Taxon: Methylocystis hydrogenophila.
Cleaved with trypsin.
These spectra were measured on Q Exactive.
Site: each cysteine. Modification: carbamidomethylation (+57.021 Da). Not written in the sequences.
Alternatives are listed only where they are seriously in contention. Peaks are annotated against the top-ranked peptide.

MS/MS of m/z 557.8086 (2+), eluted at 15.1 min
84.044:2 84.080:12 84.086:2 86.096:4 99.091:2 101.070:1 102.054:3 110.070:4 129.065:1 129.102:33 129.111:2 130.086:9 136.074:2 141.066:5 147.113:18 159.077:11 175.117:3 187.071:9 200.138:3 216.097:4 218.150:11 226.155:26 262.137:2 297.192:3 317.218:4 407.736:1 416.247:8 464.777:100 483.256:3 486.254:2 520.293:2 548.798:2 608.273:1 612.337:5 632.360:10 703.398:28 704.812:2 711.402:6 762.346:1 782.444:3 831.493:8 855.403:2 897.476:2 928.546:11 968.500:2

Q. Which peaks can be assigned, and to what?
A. 147.11 -> y1 +K, 218.15 -> y2 +A, 317.22 -> y3 +V, 632.36 -> y6 +SEV, 703.40 -> y7 +A, 831.49 -> y8 +K, 416.25 -> y8++, 928.55 -> y9 +P, 464.78 -> y9++, 187.07 -> b2 +GE, 483.26 -> b5 +PKA, 968.50 -> b10, 129.10 -> y1-H2O, 130.09 -> y1-NH3, 200.14 -> y2-H2O, 407.74 -> y8-NH3++, 520.29 -> y10-H2O++, 159.08 -> a2, 548.80 -> precursor-H2O++, 226.16 -> internal PK, 297.19 -> internal PKA, 612.34 -> internal PKASEV, 84.04 -> immonium E-H2O, 84.08 -> immonium K-NH3, 102.05 -> immonium E

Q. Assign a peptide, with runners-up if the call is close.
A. GEPKASEVVAK
Chance of being right: 99%